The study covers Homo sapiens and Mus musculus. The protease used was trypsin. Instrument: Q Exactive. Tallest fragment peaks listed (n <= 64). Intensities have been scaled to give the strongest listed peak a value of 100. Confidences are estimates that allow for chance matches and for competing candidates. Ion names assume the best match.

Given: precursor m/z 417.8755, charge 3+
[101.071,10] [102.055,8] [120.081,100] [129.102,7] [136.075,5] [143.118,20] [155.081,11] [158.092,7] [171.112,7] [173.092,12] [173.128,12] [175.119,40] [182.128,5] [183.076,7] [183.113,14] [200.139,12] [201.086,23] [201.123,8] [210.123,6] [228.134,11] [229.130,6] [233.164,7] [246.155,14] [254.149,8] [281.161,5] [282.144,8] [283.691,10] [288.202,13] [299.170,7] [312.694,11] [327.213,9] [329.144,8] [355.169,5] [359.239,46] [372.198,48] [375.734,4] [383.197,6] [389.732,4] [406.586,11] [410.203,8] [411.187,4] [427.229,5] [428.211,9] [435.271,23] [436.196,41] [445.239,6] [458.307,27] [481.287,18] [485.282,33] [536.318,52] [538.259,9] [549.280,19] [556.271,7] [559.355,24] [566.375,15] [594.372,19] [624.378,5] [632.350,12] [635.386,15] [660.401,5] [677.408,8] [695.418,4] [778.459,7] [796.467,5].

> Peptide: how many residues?
10 residues in total.

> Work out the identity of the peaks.
175.119 y1+ +R, 436.196 y3+ +NM(+15.99), 549.280 y4+ +L, 228.134 b2+ +QV, 299.170 b3+ +A, 428.211 b4+ +E, 556.271 b5+ +Q, 158.092 y1-NH3+, 372.198 y3-CH4SO+, 485.282 y4-CH4SO+, 632.350 y5-CH4SO+, 210.123 b2-H2O+, 281.161 b3-H2O+, 282.144 b3-NH3+, 410.203 b4-H2O+, 411.187 b4-NH3+, 538.259 b5-H2O+, 101.071 a1+, 200.139 a2+, 329.144 internal AEQ, 102.055 imm(E), 120.081 imm(F)

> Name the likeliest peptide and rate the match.
QVAEQFLNM(+15.99)R, probability 99%
Further peaks fit a co-eluting peptide: GIRPGLTTVLAR [z=3] - 171.112 b2+, 246.155 y2+, 327.213 b3+, 359.239 y3+, 458.307 y4+, 481.287 b5+, 559.355 y5+, 594.372 b6+, 660.401 y6+, 695.418 b7+, 796.467 b8+